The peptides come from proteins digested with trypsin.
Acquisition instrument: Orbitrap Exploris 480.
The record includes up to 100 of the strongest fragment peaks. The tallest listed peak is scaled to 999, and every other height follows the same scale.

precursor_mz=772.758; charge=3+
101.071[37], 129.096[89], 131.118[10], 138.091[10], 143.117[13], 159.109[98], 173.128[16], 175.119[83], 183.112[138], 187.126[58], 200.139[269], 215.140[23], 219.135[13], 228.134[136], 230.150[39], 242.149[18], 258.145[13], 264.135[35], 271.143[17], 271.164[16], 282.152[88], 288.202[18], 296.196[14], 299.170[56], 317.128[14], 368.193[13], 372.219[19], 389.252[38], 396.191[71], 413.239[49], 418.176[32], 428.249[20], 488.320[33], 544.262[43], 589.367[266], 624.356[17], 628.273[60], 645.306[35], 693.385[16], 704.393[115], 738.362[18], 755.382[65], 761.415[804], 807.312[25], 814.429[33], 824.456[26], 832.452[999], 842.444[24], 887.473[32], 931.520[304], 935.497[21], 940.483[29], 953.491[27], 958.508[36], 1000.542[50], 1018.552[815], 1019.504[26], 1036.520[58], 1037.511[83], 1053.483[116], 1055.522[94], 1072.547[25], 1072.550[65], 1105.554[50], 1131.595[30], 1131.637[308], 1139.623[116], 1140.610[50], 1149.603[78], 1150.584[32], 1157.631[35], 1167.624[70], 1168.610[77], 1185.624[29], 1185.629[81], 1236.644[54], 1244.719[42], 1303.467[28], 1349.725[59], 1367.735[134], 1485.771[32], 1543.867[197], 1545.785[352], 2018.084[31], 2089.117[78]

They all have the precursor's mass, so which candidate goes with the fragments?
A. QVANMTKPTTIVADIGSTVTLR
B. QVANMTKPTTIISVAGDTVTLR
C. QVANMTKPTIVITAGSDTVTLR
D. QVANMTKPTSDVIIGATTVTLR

B, namely QVANMTKPTTIISVAGDTVTLR. The counts of b and y ions that match are 16 for A, 20 for B, 13 for C and 12 for D.

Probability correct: 0.99
Assigned peaks:
- y_8, 832.45
- y_10, 1018.55
- y_7, 761.42
- y_11, 1131.64
- y_9, 931.52
- a_2, 200.14
- y_5, 589.37
- y_15, 1543.87
- b_2, 228.13
- b_13-H2O, 1367.74
- y_6, 704.39
- b_10-NH3, 1055.52
- y_1, 175.12
- b_11, 1185.63
- y_20, 2089.12
- b_11-NH3, 1168.61
- b_4-NH3, 396.19
- b_11-H2O, 1167.62
- b_7-H2O, 755.38
- b_6-NH3, 628.27
- b_3, 299.17
- y_10-H2O, 1000.54
- int. PTTI, 413.24
- y_12, 1244.72
- int. TK, 230.15
- y_3, 389.25
- a_1, 101.07
- a_11, 1157.63
- b_6, 645.31
- y_4, 488.32
- int. ANMT, 418.18
- y_19, 2018.08
- b_9-H2O, 953.49
- b_10, 1072.55
- int. TI, 215.14
- int. TKPT, 428.25
- y_2, 288.20
- int. ANM, 317.13
- int. SVA, 258.15